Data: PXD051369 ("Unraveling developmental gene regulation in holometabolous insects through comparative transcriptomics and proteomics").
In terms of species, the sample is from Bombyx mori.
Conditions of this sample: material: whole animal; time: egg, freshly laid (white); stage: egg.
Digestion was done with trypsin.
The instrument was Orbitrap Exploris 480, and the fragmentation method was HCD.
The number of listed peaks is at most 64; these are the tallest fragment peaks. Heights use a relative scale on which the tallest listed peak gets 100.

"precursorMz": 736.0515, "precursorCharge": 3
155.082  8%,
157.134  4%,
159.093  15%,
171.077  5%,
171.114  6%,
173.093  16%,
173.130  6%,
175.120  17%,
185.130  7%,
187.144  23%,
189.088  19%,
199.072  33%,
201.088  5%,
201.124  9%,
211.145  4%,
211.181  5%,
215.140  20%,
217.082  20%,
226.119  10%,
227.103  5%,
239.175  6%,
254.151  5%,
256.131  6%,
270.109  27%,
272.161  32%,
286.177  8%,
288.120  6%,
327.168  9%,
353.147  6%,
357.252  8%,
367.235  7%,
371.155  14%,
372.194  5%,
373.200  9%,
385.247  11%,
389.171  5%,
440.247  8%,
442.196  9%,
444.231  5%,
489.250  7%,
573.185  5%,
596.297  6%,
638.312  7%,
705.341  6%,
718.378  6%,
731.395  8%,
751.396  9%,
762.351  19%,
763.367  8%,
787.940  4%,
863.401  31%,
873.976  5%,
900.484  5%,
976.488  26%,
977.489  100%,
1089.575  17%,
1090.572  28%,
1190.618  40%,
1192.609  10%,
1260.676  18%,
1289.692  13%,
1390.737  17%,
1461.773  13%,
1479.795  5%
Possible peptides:
#1 DTATATALATVTLLTGHEYTR - firm, 99%
Mods: none
Error: +2.2 ppm
Matched intensity: 60%
Bond coverage: 15 of 20
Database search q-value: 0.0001
Measured neutral mass: 2205.133 Da
Peak identities: 175.120 (y1), 705.341 (y5), 762.351 (y6), 863.401 (y7), 976.488 (y8), 1089.575 (y9), 1190.618 (y10), 1289.692 (y11), 1390.737 (y12), 1461.773 (y13), 731.395 (y13++), 787.940 (y14++), 873.976 (y16++), 217.082 (b2), 288.120 (b3), 389.171 (b4), 900.484 (y17-H2O++), 199.072 (b2-H2O), 270.109 (b3-H2O), 371.155 (b4-H2O), 442.196 (b5-H2O), 189.088 (a2), 155.082 (internal TA-H2O), 157.134 (internal AL-CO), 173.093 (internal TA), 173.130 (internal TV-CO), 185.130 (internal AL), 187.144 (internal TL-CO), 201.124 (internal TV), 215.140 (internal TL), 254.151 (internal ATV-H2O), 272.161 (internal ATV), 286.177 (internal TAL), 385.247 (internal LATV)